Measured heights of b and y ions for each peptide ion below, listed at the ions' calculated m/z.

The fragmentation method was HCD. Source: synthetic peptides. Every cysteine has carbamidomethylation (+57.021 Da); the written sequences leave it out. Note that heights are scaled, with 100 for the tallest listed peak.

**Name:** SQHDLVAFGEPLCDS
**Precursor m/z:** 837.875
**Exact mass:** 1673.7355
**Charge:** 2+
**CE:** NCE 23
m/e          RA           Ion
221.077      2            y(2)
353.157      2            b(3)
381.107      28           y(3)
468.184      4            b(4)
494.192      2            y(4)
542.757      2            b(10)^2
581.268      12           b(5)
591.244      100          y(5)
647.825      3            b(12)^2
680.336      35           b(6)
720.287      3            y(6)
727.840      9            b(13)^2
751.373      25           b(7)
777.308      13           y(7)
785.354      7            b(14)^2
898.442      24           b(8)
924.377      12           y(8)
955.463      5            b(9)
995.414      14           y(9)
1084.506     52           b(10)
1094.482     2            y(10)
1294.643     11           b(12)

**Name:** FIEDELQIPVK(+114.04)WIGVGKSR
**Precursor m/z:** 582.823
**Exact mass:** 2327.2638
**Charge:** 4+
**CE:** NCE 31
m/e          RA           Ion
261.160      7            b(2)
262.151      1            y(2)
302.182      1            y(6)^2
390.202      2            b(3)
447.267      6            y(4)
447.598      19           y(11)^3
451.764      1            y(8)^2
485.293      2            y(12)^3
505.229      2            b(4)
546.336      2            y(5)
572.833      9            y(9)^2
603.357      16           y(6)
622.367      5            y(10)^2
634.272      8            b(5)
647.030      1            y(16)^3
670.893      100          y(11)^2
690.044      2            y(17)^3
716.441      5            y(7)
727.436      18           y(12)^2
747.356      5            b(6)
791.465      6            y(13)^2
848.007      3            y(14)^2
875.415      5            b(7)
902.521      6            y(8)
912.528      1            y(15)^2
970.042      2            y(16)^2
1144.659     2            y(9)
1340.780     2            y(11)

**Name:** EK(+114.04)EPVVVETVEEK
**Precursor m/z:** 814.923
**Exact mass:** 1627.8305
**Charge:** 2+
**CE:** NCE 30
m/e          RA           Ion
147.113      4            y(1)
276.155      5            y(2)
372.188      20           b(2)
405.198      6            y(3)
501.230      35           b(3)
504.266      6            y(4)
564.811      3            y(10)^2
605.314      15           y(5)
697.352      2            b(5)
734.357      18           y(6)
750.401      5            y(12)^2
796.420      3            b(6)
833.425      29           y(7)
932.494      26           y(8)
1031.562     5            y(9)
1128.615     100          y(10)
1257.657     31           y(11)

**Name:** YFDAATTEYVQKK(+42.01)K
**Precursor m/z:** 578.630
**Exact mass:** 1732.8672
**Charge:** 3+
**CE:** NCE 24
m/e          RA           Ion
147.113      1            y(1)
311.139      8            b(2)
426.166      4            b(3)
533.301      2            y(8)^2
583.824      6            y(9)^2
619.343      10           y(10)^2
654.862      13           y(11)^2
712.375      100          y(12)^2
785.909      30           y(13)^2
835.504      2            y(6)
1065.594     2            y(8)

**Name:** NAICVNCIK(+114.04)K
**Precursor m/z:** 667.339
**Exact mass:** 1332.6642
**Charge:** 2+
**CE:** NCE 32
m/e          RA           Ion
147.113      15           y(1)
186.087      55           b(2)
299.171      41           b(3)
389.251      36           y(2)
459.202      7            b(4)
502.335      11           y(3)
518.257      12           y(7)^2
574.799      7            y(8)^2
662.365      15           y(4)
776.408      43           y(5)
875.477      40           y(6)
1035.507     100          y(7)
1148.591     20           y(8)

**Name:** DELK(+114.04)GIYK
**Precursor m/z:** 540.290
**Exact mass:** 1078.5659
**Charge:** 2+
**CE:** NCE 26
m/e          RA           Ion
147.113      43           y(1)
245.077      91           b(2)
310.176      57           y(2)
358.161      13           b(3)
418.255      59           y(6)^2
423.260      5            y(3)
480.282      100          y(4)
482.777      34           y(7)^2
600.299      19           b(4)
722.420      91           y(5)
770.404      16           b(6)
835.504      98           y(6)
933.468      21           b(7)

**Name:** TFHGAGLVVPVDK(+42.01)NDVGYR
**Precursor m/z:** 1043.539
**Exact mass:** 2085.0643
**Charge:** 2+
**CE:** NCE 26
m/e          RA           Ion
386.182      17           b(3)
395.204      3            y(3)
443.204      4            b(4)
494.272      11           y(4)
514.241      14           b(5)
571.262      9            b(6)
684.346      24           b(7)
783.415      44           b(8)
882.483      56           b(9)
893.448      12           y(7)
919.481      52           y(17)^2
1008.474     4            y(8)
1204.596     100          y(10)
1303.664     48           y(11)
1402.733     26           y(12)
1515.817     5            y(13)
1572.838     13           y(14)
1643.875     4            y(15)
1700.897     17           y(16)

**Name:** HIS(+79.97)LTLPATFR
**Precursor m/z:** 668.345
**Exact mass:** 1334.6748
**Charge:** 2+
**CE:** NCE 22
m/e          RA           Ion
175.119      14           y(1)
251.150      94           b(2)
418.149      13           b(3)
531.233      14           b(4)
591.325      100          y(5)
632.280      9            b(5)
704.409      35           y(6)
745.364      31           b(6)
805.457      54           y(7)
918.541      32           y(8)
1085.539     75           y(9)

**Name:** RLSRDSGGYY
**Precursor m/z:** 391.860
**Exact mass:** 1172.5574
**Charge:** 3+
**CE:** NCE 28
m/e          RA           Ion
182.081      50           y(1)
314.680      21           b(5)^2
345.145      2            y(2)
358.196      1            b(6)^2
386.707      7            b(7)^2
415.217      100          b(8)^2
496.749      55           b(9)^2
829.427      7            b(8)

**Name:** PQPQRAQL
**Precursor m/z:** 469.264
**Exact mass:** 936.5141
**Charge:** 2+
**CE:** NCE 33
m/e          RA           Ion
226.119      24           b(2)
356.709      5            y(6)^2
487.299      2            y(4)
615.357      3            y(5)
712.410      100          y(6)
840.469      4            y(7)

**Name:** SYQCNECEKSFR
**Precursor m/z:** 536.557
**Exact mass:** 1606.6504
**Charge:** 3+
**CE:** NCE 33
m/e          RA           Ion
175.119      16           y(1)
251.103      26           b(2)
322.187      14           y(2)
379.161      4            b(3)
409.219      48           y(3)
413.697      18           y(6)^2
478.219      12           y(7)^2
535.240      36           y(8)^2
537.314      26           y(4)
615.255      100          y(9)^2
666.357      18           y(5)
679.285      42           y(10)^2
760.816      2            y(11)^2
826.388      26           y(6)
955.430      12           y(7)
1069.473     14           y(8)
1229.504     2            y(9)

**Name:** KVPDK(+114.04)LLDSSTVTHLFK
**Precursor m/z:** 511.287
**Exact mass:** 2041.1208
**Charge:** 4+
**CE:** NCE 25
m/e          RA           Ion
147.113      6            y(1)
228.171      27           b(2)
294.181      6            y(2)
323.190      3            y(5)^2
325.223      1            b(3)
341.698      4            b(5)^2
398.240      11           b(6)^2
407.265      3            y(3)
416.559      7            y(11)^3
423.248      5            y(7)^2
440.250      6            b(4)
454.254      1            y(12)^3
454.782      15           b(7)^2
466.764      10           y(8)^2
500.275      2            b(13)^3
510.280      34           y(9)^2
512.295      5            b(8)^2
534.966      6            y(13)^3
544.324      8            y(4)
555.811      1            b(9)^2
567.793      100          y(10)^2
573.309      3            y(14)^3
599.327      2            b(10)^2
605.660      69           y(15)^3
624.335      75           y(11)^2
638.683      6            y(16)^3
645.372      21           y(5)
649.851      2            b(11)^2
680.877      21           y(12)^2
682.388      14           b(5)
744.440      10           y(6)
795.472      12           b(6)
801.946      1            y(13)^2
818.439      2            b(14)^2
845.488      9            y(7)
932.520      5            y(8)
1019.552     5            y(9)
1134.579     3            y(10)

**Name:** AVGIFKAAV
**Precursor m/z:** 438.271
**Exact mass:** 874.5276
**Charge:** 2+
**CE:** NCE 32
m/e          RA           Ion
118.086      15           y(1)
171.113      100          b(2)
189.123      7            y(2)
228.134      53           b(3)
260.160      2            y(3)
324.708      3            y(6)^2
341.218      4            b(4)
388.255      52           y(4)
488.287      5            b(5)
535.324      64           y(5)
616.382      4            b(6)
648.408      6            y(6)
687.419      11           b(7)
705.429      50           y(7)
758.456      3            b(8)
804.498      1            y(8)

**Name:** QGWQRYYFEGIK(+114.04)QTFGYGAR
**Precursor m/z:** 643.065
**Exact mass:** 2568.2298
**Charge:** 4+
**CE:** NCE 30
m/e          RA           Ion
175.119      8            y(1)
186.087      5            b(2)
233.624      2            y(4)^2
246.156      3            y(2)
303.178      25           y(3)
335.669      4            y(6)^2
372.167      6            b(3)
386.193      2            y(7)^2
410.198      2            b(6)^2
466.241      20           y(4)
491.730      4            b(7)^2
523.262      100          y(5)
557.607      2            b(12)^3
565.264      3            b(8)^2
571.291      24           y(9)^2
627.833      3            y(10)^2
629.786      7            b(9)^2
656.326      12           b(5)
658.296      9            b(10)^2
670.331      62           y(6)
714.838      24           b(11)^2
733.364      4            y(17)^3
771.378      68           y(7)
794.399      10           y(13)^2
795.391      3            y(18)^3
814.398      3            y(19)^3
819.390      4            b(6)
899.437      39           y(8)
982.453      6            b(7)
1141.575     7            y(9)
1315.585     4            b(10)